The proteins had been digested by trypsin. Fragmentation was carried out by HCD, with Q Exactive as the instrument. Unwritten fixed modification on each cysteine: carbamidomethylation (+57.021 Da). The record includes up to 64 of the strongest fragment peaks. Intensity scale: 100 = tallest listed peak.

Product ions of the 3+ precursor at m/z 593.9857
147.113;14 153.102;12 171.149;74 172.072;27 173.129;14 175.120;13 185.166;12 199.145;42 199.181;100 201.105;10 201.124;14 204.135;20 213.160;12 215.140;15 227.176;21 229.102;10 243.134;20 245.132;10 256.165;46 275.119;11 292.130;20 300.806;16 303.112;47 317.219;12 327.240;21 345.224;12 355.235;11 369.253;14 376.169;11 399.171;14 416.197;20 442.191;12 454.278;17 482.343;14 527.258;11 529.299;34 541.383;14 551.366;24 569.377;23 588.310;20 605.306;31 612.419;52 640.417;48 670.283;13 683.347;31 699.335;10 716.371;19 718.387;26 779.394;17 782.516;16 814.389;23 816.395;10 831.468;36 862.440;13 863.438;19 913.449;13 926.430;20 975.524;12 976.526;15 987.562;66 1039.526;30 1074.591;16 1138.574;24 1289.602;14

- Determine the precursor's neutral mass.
  1778.935 Da; that is (m/z − 1.00728) times 3.

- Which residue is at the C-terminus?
  K, lysine.

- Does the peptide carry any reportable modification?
  The answer is yes: oxidation on M9.

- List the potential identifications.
  LLGNMIVIM(ox)MGHHLGK
Conf.: 0.95

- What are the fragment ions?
  147.11 -> y1, 204.14 -> y2, 317.22 -> y3, 454.28 -> y4, 779.39 -> y7, 926.43 -> y8, 1039.53 -> y9, 1138.57 -> y10, 227.18 -> b2, 862.44 -> y8-CH4SO, 975.52 -> y9-CH4SO, 1074.59 -> y10-CH4SO, 683.35 -> y12-NH3^2, 199.18 -> a2, 588.31 -> parent-NH3^3, 303.11 -> internal GNM, 416.20 -> internal LGNM